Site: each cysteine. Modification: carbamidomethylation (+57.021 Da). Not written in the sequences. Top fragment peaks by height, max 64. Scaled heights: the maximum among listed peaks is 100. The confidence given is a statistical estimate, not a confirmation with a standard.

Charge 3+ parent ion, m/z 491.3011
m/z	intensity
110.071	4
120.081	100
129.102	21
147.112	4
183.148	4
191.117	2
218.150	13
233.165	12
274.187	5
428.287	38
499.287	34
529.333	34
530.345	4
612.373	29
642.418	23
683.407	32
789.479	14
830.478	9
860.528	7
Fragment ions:
ion	m/z
y(1) +K	147.112
y(2) +A	218.150
y(4) +PI	428.287
y(5) +T	529.333
y(6) +L	642.418
y(7) +F	789.479
y(8) +A	860.528
b(5)	499.287
b(6) +L	612.373
b(7) +A	683.407
b(8) +F	830.478
y(1)-H2O	129.102
immonium F	120.081
What it could be: {"KADALLAFLTPIAK": 0.99}
Modifications: none
Chemical formula: C70H118N16O18
Mass error: +0.3 ppm
Bond coverage: 8 of 13
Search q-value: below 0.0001
Taxon: Pseudomonas putida

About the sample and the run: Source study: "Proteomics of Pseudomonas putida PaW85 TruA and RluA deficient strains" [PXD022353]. Organism of origin: Pseudomonas putida KT2440. Conditions of this sample: strain: PaW85 (KT2440 isogenic); material: whole cells; genotype: wild type; medium: M9 glucose + casamino acids; time: mid-log phase. The protease here was trypsin. MS used: LTQ Orbitrap XL.